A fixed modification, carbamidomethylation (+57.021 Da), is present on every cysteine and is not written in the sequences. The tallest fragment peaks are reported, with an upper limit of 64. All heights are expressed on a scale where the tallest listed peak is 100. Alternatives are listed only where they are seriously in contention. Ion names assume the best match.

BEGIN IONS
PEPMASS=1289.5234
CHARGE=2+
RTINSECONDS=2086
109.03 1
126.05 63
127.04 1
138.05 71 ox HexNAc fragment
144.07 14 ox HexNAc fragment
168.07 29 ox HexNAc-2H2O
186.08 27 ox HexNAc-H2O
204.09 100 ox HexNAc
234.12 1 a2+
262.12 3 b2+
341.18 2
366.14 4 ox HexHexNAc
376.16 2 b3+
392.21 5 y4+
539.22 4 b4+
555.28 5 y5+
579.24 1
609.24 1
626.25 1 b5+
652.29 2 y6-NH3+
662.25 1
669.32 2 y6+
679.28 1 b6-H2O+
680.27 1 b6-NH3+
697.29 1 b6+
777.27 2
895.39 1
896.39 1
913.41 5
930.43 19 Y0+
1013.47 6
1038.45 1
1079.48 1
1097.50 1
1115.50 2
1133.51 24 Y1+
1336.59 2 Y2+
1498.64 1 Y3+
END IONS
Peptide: NFNYSASK with an N-glycan of about 1648 Da, composition not settled, probability 0.90
Neutral mass: 2577.032 Da

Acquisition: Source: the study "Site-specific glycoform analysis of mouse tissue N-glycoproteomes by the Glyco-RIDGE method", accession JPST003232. The sample derives from Mus musculus. The study maps site-specific N-glycoforms across six mouse tissues (kidney, liver, pancreas, spleen, stomach, testis) to compare glycan heterogeneity between tissues. It uses an MS1-based glycopeptide detection method (Glyco-RIDGE). Glycopeptides were desialylated and some were fractionated on reversed-phase (ODS) before LC-MS. Recorded for this sample: material: pancreas. Proteins were cut into peptides with trypsin. The instrument in this experiment was LTQ Orbitrap Velos.